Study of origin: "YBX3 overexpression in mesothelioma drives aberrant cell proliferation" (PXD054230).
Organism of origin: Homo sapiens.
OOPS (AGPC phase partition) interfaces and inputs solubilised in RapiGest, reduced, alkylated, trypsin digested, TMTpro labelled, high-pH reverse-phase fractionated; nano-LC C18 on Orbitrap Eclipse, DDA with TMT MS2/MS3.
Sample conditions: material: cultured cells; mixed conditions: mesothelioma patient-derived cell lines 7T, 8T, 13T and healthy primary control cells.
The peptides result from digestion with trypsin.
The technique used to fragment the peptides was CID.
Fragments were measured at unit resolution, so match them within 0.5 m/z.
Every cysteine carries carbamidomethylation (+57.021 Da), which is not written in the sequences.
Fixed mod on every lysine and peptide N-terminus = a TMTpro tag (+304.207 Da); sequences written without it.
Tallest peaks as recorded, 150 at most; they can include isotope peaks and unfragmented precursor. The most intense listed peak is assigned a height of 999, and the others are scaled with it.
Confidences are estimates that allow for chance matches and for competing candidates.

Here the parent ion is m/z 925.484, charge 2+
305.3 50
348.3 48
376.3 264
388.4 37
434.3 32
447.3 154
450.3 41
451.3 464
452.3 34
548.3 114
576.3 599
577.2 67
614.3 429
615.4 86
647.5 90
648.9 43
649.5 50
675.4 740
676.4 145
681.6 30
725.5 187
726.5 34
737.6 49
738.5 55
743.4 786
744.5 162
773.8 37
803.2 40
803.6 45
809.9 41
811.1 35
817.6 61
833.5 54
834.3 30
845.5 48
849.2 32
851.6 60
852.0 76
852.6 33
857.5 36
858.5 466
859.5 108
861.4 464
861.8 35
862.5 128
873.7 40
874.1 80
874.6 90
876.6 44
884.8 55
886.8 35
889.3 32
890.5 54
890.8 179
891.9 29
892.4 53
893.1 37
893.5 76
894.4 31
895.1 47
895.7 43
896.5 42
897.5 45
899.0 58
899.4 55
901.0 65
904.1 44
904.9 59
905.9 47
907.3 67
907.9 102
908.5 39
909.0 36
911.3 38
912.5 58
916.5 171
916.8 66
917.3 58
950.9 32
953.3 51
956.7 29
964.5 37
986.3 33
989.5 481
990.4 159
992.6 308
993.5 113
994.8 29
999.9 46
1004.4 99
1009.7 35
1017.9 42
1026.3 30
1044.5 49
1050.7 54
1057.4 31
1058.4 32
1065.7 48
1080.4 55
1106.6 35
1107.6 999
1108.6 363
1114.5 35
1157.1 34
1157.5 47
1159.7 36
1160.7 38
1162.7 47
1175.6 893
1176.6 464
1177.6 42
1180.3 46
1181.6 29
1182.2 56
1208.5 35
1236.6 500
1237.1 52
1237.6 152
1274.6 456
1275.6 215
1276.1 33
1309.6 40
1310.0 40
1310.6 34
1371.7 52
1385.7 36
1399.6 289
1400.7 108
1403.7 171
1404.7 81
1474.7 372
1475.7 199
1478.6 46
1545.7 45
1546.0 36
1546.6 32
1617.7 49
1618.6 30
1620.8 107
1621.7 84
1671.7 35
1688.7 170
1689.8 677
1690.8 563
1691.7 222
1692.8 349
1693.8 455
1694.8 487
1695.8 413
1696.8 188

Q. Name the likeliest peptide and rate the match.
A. AAEVWMDEYK [confident, 99%]

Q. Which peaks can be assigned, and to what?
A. 451.3: y1 +K, 614.3: y2 +Y, 743.4: y3 +E, 858.5: y4 +D, 989.5: y5 +M, 1175.6: y6 +W, 1274.6: y7 +V, 1403.7: y8 +E, 1474.7: y9 +A, 376.3: b1 +A, 447.3: b2 +A, 576.3: b3 +E, 675.4: b4 +V, 861.4: b5 +W, 992.6: b6 +M, 1107.6: b7 +D, 1236.6: b8 +E, 1399.6: b9 +Y, 434.3: y1-NH3, 725.5: y3-H2O, 1385.7: y8-H2O, 348.3: a1, 548.3: a3, 647.5: a4, 833.5: a5, 1371.7: a9, 916.5: p-H2O++, 452.3: y1 13C, 577.2: b3 13C, 615.4: y2 13C, 676.4: b4 13C, 744.5: y3 13C, 859.5: y4 13C, 990.4: y5 13C, 993.5: b6 13C, 1108.6: b7 13C, 1176.6: y6 13C, 1275.6: y7 13C, 1400.7: b9 13C, 1404.7: y8 13C, 1475.7: y9 13C

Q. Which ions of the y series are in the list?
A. y1, y2, y3, y4, y5, y6, y7, y8 and y9.

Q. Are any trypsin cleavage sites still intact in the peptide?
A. Zero missed sites.

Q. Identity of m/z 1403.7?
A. The signal at m/z 1403.7 corresponds to y8, namely the last 8 residues (EVWMDEYK), charge 1+.

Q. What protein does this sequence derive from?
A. Polypeptide N-acetylgalactosaminyltransferase 4 (GALNT4, Q8N4A0), residues 382 to 391; number of other genes with the same peptide: 1.